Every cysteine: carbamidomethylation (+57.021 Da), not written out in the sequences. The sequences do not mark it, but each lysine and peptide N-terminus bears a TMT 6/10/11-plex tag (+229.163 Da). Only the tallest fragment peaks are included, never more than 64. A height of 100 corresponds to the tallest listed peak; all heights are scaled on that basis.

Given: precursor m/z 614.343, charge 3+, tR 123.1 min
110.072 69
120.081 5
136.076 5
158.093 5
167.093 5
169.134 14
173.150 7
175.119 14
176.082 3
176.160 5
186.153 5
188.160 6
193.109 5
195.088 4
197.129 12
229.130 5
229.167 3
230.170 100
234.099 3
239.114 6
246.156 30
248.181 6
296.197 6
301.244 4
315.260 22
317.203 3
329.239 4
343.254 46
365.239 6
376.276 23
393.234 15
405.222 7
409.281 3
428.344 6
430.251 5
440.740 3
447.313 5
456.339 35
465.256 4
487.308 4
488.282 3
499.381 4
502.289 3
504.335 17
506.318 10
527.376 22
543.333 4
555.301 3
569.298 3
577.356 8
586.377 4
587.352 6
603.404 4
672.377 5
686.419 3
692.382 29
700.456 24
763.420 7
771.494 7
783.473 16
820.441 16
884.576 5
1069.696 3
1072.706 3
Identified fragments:
y1 +R 175.119
y2 +A 246.156
y4 +LE 488.282
y5 +V 587.352
y6 +V 686.419
y7 +P 783.473
b1 +Y 393.234
b2 +L 506.318
b3 +A 577.356
b4 +D 692.382
b5 +A 763.420
b6 +G 820.441
y1-17 158.093
y2-17 229.130
y9-18^2 502.289
b9-18^2 569.298
a1 365.239
int PVV 296.197
int PVVL 409.281
imm H 110.072
imm Y 136.076
tag ion 230.170
Candidate: YLADAGHTPVVLEAR
Match confidence: 0.99
Modified residues: only the fixed ones; Molecular formula: C80[13C]4H134N21[15N]O24; Matched intensity: 50%; Backbone bonds with an ion: 12 of 14; Protein match: Amine oxidase (EHUX00137_LOCUS34661, A0A7S3WW15); Residues: 97-111; Organism: Emiliania huxleyi; Observed mass: 1840.007 Da; Order not fixed by the main ion series: H7-T8, L12-E13

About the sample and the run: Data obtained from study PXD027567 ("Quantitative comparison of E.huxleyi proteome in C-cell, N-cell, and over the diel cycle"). The biological source of the sample is Emiliania huxleyi. Digest: trypsin. Run on Q Exactive HF, fragmented with HCD.